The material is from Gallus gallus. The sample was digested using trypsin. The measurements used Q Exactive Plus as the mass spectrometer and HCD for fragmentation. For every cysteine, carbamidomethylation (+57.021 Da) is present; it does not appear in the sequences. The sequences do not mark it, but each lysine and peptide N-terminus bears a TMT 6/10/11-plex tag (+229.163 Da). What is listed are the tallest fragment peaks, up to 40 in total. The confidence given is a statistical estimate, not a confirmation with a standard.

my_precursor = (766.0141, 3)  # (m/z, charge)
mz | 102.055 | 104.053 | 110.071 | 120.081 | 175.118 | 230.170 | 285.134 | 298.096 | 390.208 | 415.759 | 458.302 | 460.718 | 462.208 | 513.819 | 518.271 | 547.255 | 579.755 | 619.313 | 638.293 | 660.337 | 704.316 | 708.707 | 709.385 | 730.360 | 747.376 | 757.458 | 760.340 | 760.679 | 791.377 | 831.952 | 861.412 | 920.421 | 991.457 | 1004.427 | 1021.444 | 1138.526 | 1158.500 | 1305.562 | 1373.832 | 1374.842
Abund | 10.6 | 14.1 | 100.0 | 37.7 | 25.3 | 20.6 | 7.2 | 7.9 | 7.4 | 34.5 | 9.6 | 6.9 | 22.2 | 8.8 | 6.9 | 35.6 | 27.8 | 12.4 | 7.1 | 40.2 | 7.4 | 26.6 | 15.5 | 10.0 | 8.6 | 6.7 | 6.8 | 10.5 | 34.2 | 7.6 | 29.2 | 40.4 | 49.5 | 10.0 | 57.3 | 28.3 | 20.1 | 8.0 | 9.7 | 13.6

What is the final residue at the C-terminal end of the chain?
Arginine (R)

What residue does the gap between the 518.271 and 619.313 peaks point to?
It works out to 101.042, which fits threonine (T) (residue mass 101.048).

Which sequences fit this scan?
DSDLMEAFHCNQTQTNR
Confidence: firm, 99%
Lower-ranked matches: nothing close

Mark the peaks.
110.071: Imm-H, 1021.444: y8, 991.457: b7, 920.421: b6, 660.337: b4, 120.081: Imm-F, 547.255: b3, 791.377: b5, 861.412: y7, 1138.526: b8, 579.755: y9^2, 175.118: y1, 230.170: whole tag, 1158.500: y9, 104.053: Imm-M, 619.313: y5, 102.055: Imm-E, 760.679: precursor-17^3+i, 747.376: y6, 1305.562: y10, 298.096: internal HC, 390.208: y3, 285.134: internal FH, 638.293: b9^2, 518.271: y4, 760.340: precursor-17^3